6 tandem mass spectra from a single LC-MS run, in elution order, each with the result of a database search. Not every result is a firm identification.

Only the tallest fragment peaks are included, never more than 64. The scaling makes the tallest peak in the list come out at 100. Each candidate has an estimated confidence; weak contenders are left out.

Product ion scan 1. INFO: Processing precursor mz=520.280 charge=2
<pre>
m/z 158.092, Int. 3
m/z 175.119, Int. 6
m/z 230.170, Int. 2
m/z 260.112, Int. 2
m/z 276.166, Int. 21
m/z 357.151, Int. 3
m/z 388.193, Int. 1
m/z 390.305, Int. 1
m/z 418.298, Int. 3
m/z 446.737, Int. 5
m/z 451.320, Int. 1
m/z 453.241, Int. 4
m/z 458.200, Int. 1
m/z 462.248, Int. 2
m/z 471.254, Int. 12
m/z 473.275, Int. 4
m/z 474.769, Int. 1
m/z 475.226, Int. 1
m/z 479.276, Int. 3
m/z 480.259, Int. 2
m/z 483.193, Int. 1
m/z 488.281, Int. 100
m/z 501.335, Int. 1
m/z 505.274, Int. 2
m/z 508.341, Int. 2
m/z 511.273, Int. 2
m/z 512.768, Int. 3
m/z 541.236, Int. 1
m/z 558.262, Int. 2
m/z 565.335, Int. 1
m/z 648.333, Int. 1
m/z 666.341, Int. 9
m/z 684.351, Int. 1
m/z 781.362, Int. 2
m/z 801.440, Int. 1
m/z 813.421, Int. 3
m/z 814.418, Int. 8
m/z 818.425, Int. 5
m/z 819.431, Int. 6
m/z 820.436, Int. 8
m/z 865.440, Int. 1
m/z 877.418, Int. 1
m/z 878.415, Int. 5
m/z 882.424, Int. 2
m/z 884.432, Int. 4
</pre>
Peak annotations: 175.119 = y1 +R; 388.193 = y4 +GS[Dehydrated]S; 475.226 = y5 +S; 418.298 = b1 +[TMTpro]-L; 565.335 = b2 +M[Oxidation]; 865.440 = b6; 158.092 = y1-NH3; 458.200 = y5-NH3; 558.262 = y6-CH4SO; 501.335 = b2-CH4SO; 801.440 = b6-CH4SO; 390.305 = a1; 488.281 = prec-CH4SO^2+; 511.273 = prec-H2O^2+
Top candidate: [TMTpro]-LM[Oxidation]SGS[Dehydrated]SR
Estimated confidence: 0.20
Lower-ranked matches: [TMTpro]-LM[Oxidation]SGSS[Dehydrated]R - 0.20; another sequence or form - 0.60
The fragments leave the site open.
Observed mass: 1038.545 Da

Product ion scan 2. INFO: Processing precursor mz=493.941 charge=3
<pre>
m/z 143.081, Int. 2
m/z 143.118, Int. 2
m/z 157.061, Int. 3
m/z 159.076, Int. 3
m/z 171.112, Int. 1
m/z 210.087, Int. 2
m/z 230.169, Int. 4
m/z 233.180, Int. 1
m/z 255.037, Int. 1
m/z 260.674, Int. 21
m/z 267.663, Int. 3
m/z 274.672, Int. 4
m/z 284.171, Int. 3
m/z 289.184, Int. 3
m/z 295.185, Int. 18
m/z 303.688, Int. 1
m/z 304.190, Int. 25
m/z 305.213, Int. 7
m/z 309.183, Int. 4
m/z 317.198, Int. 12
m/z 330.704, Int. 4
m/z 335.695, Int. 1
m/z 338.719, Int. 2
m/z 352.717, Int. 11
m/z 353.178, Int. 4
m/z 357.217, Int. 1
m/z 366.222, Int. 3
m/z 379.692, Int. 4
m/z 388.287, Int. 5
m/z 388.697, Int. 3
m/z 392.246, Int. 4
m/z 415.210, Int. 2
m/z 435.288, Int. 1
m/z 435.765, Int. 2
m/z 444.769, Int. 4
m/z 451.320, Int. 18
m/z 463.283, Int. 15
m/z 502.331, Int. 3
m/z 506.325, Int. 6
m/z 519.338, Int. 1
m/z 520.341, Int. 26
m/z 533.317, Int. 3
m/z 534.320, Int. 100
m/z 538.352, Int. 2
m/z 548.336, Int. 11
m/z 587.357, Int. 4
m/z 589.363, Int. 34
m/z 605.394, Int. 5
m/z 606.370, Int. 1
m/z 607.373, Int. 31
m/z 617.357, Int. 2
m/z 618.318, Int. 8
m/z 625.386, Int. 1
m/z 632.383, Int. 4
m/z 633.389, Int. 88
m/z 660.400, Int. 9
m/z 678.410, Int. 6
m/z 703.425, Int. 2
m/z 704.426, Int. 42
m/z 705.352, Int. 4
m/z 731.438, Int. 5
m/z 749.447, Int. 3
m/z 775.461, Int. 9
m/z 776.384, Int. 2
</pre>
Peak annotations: 451.320 = y1 +K[TMTpro]; 618.318 = y2 +S[Phospho]; 705.352 = y3 +S; 353.178 = y3^2+; 776.384 = y4 +A; 388.697 = y4^2+; 392.246 = b1 +[TMTpro]-S; 463.283 = b2 +A; 534.320 = b3 +A; 633.389 = b4 +V; 704.426 = b5 +A; 775.461 = b6 +A; 520.341 = y2-H3PO4; 260.674 = y2-H3PO4^2+; 607.373 = y3-H3PO4; 304.190 = y3-H3PO4^2+; 678.410 = y4-H3PO4; 379.692 = y4-H2O^2+; 749.447 = y5-H3PO4; 415.210 = y5-H2O^2+; 435.288 = a2; 506.325 = a3; 605.394 = a4; 143.081 = internal AA; 143.118 = internal AV-CO; 159.076 = internal AS; 171.112 = internal AV; 255.037 = internal SS[Phospho]; 305.213 = intact tag
Top candidate: [TMTpro]-SAAVAASS[Phospho]K[TMTpro]
Estimated confidence: 0.98
Bonds covered: 8 of 8 | Source protein: CAP-Gly domain-containing linker protein 2 (CLIP2, Q9UDT6) | Observed mass: 1478.801 Da

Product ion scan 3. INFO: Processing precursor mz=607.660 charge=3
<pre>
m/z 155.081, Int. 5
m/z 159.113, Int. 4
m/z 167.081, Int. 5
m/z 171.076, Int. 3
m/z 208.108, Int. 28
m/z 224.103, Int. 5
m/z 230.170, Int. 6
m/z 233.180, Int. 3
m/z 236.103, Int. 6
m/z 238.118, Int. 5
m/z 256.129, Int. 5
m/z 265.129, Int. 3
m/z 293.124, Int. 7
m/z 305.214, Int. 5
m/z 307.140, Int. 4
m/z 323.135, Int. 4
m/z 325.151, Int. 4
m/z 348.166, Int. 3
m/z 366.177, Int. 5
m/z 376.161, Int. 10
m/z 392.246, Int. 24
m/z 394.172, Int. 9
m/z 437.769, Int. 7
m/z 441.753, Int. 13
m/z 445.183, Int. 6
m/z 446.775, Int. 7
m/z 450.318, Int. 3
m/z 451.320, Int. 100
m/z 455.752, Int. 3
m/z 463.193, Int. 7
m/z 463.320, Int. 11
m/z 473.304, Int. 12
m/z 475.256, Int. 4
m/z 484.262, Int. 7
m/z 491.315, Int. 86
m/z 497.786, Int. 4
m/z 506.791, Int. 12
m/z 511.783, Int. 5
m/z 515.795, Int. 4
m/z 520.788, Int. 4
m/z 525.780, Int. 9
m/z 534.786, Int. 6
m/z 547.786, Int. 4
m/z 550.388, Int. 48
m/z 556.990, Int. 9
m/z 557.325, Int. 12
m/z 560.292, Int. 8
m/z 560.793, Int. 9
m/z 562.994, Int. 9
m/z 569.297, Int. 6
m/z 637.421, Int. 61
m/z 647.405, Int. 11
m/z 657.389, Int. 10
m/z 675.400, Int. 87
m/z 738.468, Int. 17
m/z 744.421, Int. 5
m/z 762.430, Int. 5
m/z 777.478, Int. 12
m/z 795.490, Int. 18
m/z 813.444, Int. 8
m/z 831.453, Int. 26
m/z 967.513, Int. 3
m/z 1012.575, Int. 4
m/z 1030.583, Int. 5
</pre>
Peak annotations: 451.320 = y1 +K[TMTpro]; 550.388 = y2 +V; 637.421 = y3 +S; 738.468 = y4 +T; 795.490 = y5 +G; 446.775 = y6^2+ +P; 392.246 = b1 +[TMTpro]-S; 491.315 = b2 +V; 675.400 = b4 +PS; 762.430 = b5 +S; 777.478 = y5-H2O; 437.769 = y6-H2O^2+; 473.304 = b2-H2O; 657.389 = b4-H2O; 744.421 = b5-H2O; 831.453 = b6-H3PO4; 463.320 = a2; 647.405 = a4; 155.081 = internal PG; 238.118 = internal PGT-H2O; 256.129 = internal PGT; 305.214 = intact tag
Top candidate: [TMTpro]-SVPSSS[Phospho]PGTSVK[TMTpro]
Estimated confidence: 0.98
Bonds covered: 10 of 11 | Source protein: Cytoplasmic dynein 1 light intermediate chain 2 (DYNC1LI2, O43237) | Observed mass: 1819.958 Da

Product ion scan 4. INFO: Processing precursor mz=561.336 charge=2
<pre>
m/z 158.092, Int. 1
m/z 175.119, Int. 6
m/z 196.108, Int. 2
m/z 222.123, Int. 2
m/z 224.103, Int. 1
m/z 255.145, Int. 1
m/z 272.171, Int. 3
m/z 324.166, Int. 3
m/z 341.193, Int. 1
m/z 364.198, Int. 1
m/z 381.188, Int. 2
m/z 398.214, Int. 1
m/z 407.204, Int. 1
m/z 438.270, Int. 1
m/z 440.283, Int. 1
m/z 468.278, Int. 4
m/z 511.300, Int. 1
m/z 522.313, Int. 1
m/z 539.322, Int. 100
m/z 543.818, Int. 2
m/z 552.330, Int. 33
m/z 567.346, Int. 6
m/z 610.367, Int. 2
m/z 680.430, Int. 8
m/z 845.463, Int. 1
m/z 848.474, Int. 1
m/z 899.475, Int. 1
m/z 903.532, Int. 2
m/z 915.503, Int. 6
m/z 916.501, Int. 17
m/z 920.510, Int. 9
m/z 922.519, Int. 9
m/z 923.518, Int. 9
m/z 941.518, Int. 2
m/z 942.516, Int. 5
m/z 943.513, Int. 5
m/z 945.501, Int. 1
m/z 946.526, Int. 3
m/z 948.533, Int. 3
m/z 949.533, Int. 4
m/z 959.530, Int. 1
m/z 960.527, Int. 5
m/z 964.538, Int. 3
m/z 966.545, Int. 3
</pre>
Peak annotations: 175.119 = y1 +R; 272.171 = y2 +P; 341.193 = y3 +S[Dehydrated]; 468.278 = b1 +[TMTpro]-Y; 567.346 = b2 +V; 680.430 = b3 +L; 158.092 = y1-NH3; 255.145 = y2-NH3; 324.166 = y3-NH3; 440.283 = a1; 552.330 = prec-H2O^2+
Top candidate: [TMTpro]-YVLTS[Dehydrated]PR
Estimated confidence: 0.90
Bonds covered: 6 of 6 | Source protein: Coiled-coil domain-containing protein 177 (CCDC177, Q9NQR7) | Observed mass: 1120.657 Da

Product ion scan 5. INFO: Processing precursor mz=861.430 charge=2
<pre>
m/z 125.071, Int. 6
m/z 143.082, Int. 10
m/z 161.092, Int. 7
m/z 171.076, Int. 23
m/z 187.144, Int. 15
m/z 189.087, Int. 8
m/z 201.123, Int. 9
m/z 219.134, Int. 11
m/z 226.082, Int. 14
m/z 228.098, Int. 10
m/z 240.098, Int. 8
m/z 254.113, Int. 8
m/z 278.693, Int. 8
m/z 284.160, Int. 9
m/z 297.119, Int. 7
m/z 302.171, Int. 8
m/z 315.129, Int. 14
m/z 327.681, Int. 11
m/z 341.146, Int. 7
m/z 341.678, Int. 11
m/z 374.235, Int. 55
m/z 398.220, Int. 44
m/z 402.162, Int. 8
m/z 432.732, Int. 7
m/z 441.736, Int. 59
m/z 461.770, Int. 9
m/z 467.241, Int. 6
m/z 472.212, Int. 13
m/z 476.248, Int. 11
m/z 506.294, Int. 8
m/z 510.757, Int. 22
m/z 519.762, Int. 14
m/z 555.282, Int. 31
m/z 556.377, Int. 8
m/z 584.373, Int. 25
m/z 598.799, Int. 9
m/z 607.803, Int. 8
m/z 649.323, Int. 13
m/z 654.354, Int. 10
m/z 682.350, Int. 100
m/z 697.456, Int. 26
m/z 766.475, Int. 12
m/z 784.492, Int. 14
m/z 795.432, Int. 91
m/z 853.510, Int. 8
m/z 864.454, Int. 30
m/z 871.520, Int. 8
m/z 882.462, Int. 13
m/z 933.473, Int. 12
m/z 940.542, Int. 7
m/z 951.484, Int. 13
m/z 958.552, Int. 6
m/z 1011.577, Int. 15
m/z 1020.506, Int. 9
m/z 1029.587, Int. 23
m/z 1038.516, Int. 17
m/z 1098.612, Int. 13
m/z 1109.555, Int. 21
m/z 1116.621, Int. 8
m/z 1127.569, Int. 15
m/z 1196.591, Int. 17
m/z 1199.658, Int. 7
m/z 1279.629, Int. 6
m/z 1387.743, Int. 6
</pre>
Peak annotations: 219.134 = y2 +LS; 472.212 = b1 +[TMTpro]-S[Phospho]; 682.350 = b3 +PI; 795.432 = b4 +L; 882.462 = b5 +S; 1127.569 = b8 +SSA; 201.123 = y2-H2O; 302.171 = y3-H2O; 584.373 = b3-H3PO4; 697.456 = b4-H3PO4; 784.492 = b5-H3PO4; 864.454 = b5-H2O; 871.520 = b6-H3PO4; 951.484 = b6-H2O; 958.552 = b7-H3PO4; 1038.516 = b7-H2O; 1029.587 = b8-H3PO4; 1109.555 = b8-H2O; 1116.621 = b9-H3PO4; 1196.591 = b9-H2O; 654.354 = a3; 161.092 = internal ST-CO; 171.076 = internal ST-H2O; 189.087 = internal ST
Top candidate: [TMTpro]-S[Phospho]PILSSSASTSTLS
Estimated confidence: 0.99
Bonds covered: 6 of 13 | Source protein: Testis-expressed protein 2 (TEX2, Q8IWB9) | Observed mass: 1720.845 Da

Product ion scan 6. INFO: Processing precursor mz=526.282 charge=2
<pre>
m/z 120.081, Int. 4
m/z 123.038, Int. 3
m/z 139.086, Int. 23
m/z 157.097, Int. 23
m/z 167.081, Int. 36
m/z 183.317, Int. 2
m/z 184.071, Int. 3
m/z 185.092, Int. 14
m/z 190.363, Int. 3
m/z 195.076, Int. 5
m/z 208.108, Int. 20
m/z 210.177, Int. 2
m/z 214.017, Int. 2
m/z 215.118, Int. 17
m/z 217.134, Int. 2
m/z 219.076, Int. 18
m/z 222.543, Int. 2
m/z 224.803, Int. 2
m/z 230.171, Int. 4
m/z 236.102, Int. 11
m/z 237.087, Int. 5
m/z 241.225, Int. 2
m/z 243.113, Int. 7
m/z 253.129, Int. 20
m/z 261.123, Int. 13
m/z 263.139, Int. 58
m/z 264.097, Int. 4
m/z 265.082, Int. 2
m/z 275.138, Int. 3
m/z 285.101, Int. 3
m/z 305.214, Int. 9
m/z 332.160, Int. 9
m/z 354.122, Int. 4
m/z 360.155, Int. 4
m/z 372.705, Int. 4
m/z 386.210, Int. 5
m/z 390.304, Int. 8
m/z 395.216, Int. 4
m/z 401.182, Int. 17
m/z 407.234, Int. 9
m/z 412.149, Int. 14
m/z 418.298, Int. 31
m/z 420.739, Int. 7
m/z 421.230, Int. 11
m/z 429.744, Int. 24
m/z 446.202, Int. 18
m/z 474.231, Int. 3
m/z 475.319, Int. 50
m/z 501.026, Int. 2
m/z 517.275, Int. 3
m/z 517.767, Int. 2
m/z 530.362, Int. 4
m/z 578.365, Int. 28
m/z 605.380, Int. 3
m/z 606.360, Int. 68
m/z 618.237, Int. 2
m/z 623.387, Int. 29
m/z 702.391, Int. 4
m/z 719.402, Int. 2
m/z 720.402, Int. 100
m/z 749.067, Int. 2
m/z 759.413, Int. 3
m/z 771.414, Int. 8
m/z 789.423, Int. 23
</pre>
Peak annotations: 263.139 = y2 +PF; 332.160 = y3 +S[Dehydrated]; 446.202 = y4 +N; 418.298 = b1 +[TMTpro]-L; 475.319 = b2 +G; 606.360 = b3 +M; 720.402 = b4 +N; 789.423 = b5 +S[Dehydrated]; 702.391 = b4-H2O; 771.414 = b5-H2O; 390.304 = a1; 578.365 = a3; 517.275 = prec-H2O^2+; 517.767 = prec-NH3^2+; 139.086 = internal S[Dehydrated]P-CO; 167.081 = internal S[Dehydrated]P; 184.071 = internal NS[Dehydrated]; 120.081 = immonium F; 305.214 = intact tag
Top candidate: [TMTpro]-LGMNS[Dehydrated]PF
Estimated confidence: 0.90
Bonds covered: 5 of 6 | Source protein: Transmembrane protein 94 (TMEM94, Q12767) | Observed mass: 1050.549 Da

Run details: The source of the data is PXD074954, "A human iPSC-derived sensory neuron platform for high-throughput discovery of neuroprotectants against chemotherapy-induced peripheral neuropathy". The sample was prepared from Homo sapiens. SDS lysis, reduction/alkylation, methanol/chloroform precipitation, Lys-C/trypsin digestion, Fe-NTA phosphopeptide enrichment, TMTpro 18plex labelling, high-pH reversed-phase fractionation into 24 fractions, LC-MS/MS on Orbitrap Ascend. Protein digestion was performed with trypsin. The measurements used Orbitrap Ascend as the mass spectrometer and HCD for fragmentation.